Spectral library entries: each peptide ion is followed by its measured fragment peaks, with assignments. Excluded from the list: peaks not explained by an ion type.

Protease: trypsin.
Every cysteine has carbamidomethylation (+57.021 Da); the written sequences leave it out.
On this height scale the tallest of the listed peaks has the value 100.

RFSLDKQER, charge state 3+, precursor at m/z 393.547
```text
175.119   14 y1,
244.130   2 int(DK),
272.149   5 y4-NH3^2,
280.660   5 y4^2,
304.164   5 y2,
387.544   19 p-H2O^3,
391.210   31 b3,
415.190   9 y3-NH3,
432.218   33 y3,
504.296   15 b4,
560.316   5 y4,
619.318   32 b5,
675.343   12 y5,
1178.625   100 p
```
Match confidence: confident, 99%

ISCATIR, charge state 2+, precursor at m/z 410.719
```text
86.097   28 immonium L/I,
173.124   21 a2,
175.118   14 y1,
201.126   21 b2,
288.199   12 y2,
343.145   14 b3-H2O,
389.254   19 y3,
460.281   42 y4,
620.318   16 y5,
690.327   17 y6-NH3,
707.341   100 y6,
820.426   80 p
```
Match confidence: confident, 99%

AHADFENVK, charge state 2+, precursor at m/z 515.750
```text
110.073   7 immonium H,
120.081   2 immonium F,
147.111   3 y1,
181.108   11 a2,
209.101   61 b2,
246.179   3 y2,
280.142   12 b3,
334.140   3 int(ADF),
343.202   3 y3-NH3,
360.219   4 y3,
391.157   2 int(FEN),
392.145   1 int(DFE),
393.156   2 b7^2,
395.169   8 b4,
471.198   3 int(HADF),
489.268   2 y4,
506.737   2 p-H2O^2,
524.229   2 b5-H2O,
542.239   8 b5,
636.339   12 y5,
671.279   4 b6,
751.362   11 y6,
767.298   1 b7-H2O,
785.312   5 b7,
822.388   65 y7,
884.375   2 b8,
959.469   19 y8,
1030.498   100 p
```
Match confidence: confident, 99%

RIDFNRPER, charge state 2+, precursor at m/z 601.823
```text
84.045   65 immonium E-H2O,
102.055   5 immonium E,
175.119   43 y1,
385.219   21 b3,
401.214   4 y3,
514.768   8 b8^2,
515.265   14 b4-NH3,
523.774   50 y8^2,
592.819   72 p-H2O^2,
593.314   100 p-NH3^2,
818.426   5 y6,
1028.528   8 b8
```
Match confidence: probable, 85%